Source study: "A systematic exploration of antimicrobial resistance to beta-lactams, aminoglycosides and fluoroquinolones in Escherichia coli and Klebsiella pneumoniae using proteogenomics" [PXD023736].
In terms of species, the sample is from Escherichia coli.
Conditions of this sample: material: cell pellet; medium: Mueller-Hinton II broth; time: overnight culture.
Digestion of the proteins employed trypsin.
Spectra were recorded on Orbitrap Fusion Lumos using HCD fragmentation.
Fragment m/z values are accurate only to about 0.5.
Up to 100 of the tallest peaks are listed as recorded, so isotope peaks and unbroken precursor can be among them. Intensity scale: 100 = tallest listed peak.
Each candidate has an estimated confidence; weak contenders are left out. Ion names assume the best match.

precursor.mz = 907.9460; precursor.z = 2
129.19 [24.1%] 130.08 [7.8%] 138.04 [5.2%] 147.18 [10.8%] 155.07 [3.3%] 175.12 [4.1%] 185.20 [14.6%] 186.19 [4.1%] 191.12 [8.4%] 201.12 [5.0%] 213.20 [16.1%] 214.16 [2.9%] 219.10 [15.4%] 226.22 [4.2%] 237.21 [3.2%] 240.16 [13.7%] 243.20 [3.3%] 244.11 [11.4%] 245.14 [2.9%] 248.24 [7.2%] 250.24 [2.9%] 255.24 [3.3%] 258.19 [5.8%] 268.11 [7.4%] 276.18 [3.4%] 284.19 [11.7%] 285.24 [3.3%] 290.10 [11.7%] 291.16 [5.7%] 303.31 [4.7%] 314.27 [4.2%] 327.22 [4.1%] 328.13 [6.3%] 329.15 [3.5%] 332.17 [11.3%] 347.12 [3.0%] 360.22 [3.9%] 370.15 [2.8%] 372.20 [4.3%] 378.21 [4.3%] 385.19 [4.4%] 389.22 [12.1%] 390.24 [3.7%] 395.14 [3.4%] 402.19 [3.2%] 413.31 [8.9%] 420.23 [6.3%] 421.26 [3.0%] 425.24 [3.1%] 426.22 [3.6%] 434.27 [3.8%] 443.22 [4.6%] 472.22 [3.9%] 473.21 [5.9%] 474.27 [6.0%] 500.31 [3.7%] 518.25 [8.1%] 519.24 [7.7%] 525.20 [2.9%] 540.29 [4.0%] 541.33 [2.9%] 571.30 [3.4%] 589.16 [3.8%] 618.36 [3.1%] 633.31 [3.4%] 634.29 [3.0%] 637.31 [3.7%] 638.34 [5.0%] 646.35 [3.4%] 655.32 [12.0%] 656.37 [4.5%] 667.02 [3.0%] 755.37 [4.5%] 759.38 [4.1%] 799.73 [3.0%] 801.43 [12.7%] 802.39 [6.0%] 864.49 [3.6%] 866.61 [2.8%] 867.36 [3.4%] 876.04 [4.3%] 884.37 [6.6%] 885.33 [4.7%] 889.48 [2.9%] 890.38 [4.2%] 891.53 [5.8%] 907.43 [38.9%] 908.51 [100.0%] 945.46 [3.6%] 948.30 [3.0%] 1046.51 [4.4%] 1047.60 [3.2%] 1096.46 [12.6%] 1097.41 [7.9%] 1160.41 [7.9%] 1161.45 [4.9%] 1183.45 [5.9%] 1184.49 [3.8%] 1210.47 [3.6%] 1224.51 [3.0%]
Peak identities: 147.18 y1 +K, 276.18 y2 +E, 389.22 y3 +L, 518.25 y4 +E, 633.31 y5 +D, 801.43 y7 +PA, 948.30 y8 +M(ox), 1160.41 y10 +PD, 213.20 b2 +LV, 284.19 b3 +A, 413.31 b4 +E, 541.33 b5 +K, 655.32 b6 +N, 867.36 b8 +PD, 129.19 y1-H2O, 258.19 y2-H2O, 372.20 y3-NH3, 500.31 y4-H2O, 395.14 b4-H2O, 637.31 b6-H2O, 638.34 b6-NH3, 185.20 a2, 385.19 a4, 390.24 y3 13C, 656.37 b6 13C, 802.39 y7 13C, 1161.45 y10 13C
Best match: LVAEKNPDM(ox)PADELEK
How sure: secure, 99%
Modifications: oxidation on M9
Calculated mass: 1813.8768 Da
Precursor error: +0.4 ppm
Matched intensity: 29%
Bonds covered: 12 of 15
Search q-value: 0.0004
Protein: Arginine--tRNA ligase (argS, Q8XCH2)
Taxon: Escherichia coli
Observed mass: 1813.877 Da
Residues whose order the peaks leave open: L1-V2, P7-D8, P10-A11